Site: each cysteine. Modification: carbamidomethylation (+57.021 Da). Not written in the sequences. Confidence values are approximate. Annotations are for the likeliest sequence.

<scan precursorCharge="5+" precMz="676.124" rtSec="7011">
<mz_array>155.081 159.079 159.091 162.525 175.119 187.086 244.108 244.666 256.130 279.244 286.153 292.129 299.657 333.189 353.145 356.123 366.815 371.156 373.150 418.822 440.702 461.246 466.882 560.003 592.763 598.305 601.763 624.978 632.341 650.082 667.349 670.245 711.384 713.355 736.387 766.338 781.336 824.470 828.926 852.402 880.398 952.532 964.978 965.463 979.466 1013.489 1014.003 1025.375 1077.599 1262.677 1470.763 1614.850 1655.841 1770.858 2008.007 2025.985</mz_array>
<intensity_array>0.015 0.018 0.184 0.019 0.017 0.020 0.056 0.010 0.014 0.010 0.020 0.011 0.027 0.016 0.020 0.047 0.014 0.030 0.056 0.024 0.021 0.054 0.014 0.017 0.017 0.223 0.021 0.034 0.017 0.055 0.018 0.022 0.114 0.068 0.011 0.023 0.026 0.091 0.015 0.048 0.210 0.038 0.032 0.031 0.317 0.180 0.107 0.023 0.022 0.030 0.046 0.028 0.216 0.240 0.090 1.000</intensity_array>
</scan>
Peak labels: 155.081: int(GP), 159.091: imm. W, 175.119: y1+, 244.108: int(WG), 256.130: int(TGP), 286.153: int(VW), 292.129: int(YQ), 299.657: y5++, 333.189: y3+, 371.156: int(PGTN(+0.98)), 373.150: int(WGE), 440.702: b8++, 461.246: y4+, 598.305: y5+, 667.349: y11++, 711.384: y6+, 824.470: y7+, 852.402: a8+, 880.398: b8+, 952.532: y8+, 964.978: y17++, 979.466: b9+, 1013.489: y18++, 1262.677: y10+, 1470.763: y12+, 1655.841: y14+, 1770.858: y15+, 2008.007: y18-H2O+, 2025.985: y18+
Possible sequences:
#1 VDCHTGPIVWGEPGTN(+0.98)GQHAFYQLIHQGTR	0.90
Mods: deamidation on N16
Matched intensity: 82%
Backbone bonds with an ion: 16 of 29
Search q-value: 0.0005
Order taken from the database: V1-I8, W10-E12, G14-T15, G17-Q18, F21-Y22, G28-T29

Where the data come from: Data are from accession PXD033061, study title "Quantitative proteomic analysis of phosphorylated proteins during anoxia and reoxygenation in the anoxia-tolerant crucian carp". Material from Carassius carassius was analysed. Digestion of the proteins employed trypsin. The mass spectrometer used for acquisition was Q Exactive.